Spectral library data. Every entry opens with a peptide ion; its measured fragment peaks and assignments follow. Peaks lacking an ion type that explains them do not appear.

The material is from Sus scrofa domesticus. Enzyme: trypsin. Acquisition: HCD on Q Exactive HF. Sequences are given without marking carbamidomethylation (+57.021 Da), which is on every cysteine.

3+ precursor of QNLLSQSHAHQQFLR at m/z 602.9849
BEGIN PEAKS
175.119:350 <y1>,
201.124:84 <LS internal>,
209.104:113 <HA internal>,
225.098:334 <b2-H2O>,
226.083:187 <b2-NH3>,
243.109:189 <b2>,
338.181:165 <b3-H2O>,
339.165:275 <b3-NH3>,
356.192:96 <b3>,
414.728:140 <y6 2+>,
435.273:101 <y3>,
518.774:195 <y8 2+>,
562.294:377 <y9 2+>,
563.335:159 <y4>,
596.980:375 <p-H2O 3+>,
617.317:104 <y10-H2O 2+>,
617.814:134 <y10-NH3 2+>,
618.315:183 <y10-NH3 2+ isotope>,
626.319:93 <y10 2+>,
661.329:121 <y11-NH3 2+>,
661.829:121 <y11-NH3 2+ isotope>,
669.837:1000 <y11 2+>,
691.387:396 <y5>,
717.376:181 <y12-H2O 2+>,
726.382:523 <y12 2+>,
782.920:272 <y13 2+>,
828.447:563 <y6>,
899.480:515 <y7>,
1036.545:127 <y8>,
1123.571:126 <y9>
END PEAKS
How sure: 99%

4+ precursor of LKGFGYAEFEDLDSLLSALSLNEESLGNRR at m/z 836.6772
BEGIN PEAKS
229.119:43 <DL internal>,
242.186:35 <b2>,
249.123:33 <EF-CO internal>,
262.119:40 <GFG internal>,
277.118:45 <EF internal>,
392.145:75 <FED internal>,
594.311:40 <y10 2+>,
629.297:43 <b11 2+>,
637.827:152 <y11 2+>,
666.364:71 <b6>,
685.375:39 <y6-NH3>,
694.368:229 <y12 2+>,
702.401:54 <y6>,
729.887:323 <y13 2+>,
737.398:51 <b7>,
773.404:1000 <y14 2+>,
814.414:32 <y7-NH3>,
820.936:47 <y15-H2O 2+>,
821.436:79 <y15-NH3 2+>,
829.945:829 <y15 2+>,
866.440:115 <b8>,
886.487:168 <y16 2+>,
921.496:41 <y17-NH3 2+>,
930.004:351 <y17 2+>,
979.004:53 <y18-NH3 2+>,
987.517:380 <y18 2+>,
1013.509:56 <b9>,
1014.515:57 <b9 isotope>,
1044.062:52 <y19 2+>,
1044.563:101 <y19 2+ isotope>,
1057.506:65 <y9-NH3>,
1101.574:121 <y20 2+>,
1142.551:34 <b10>,
1170.579:29 <y10-NH3>,
1572.734:32 <b14>
END PEAKS
How sure: 99%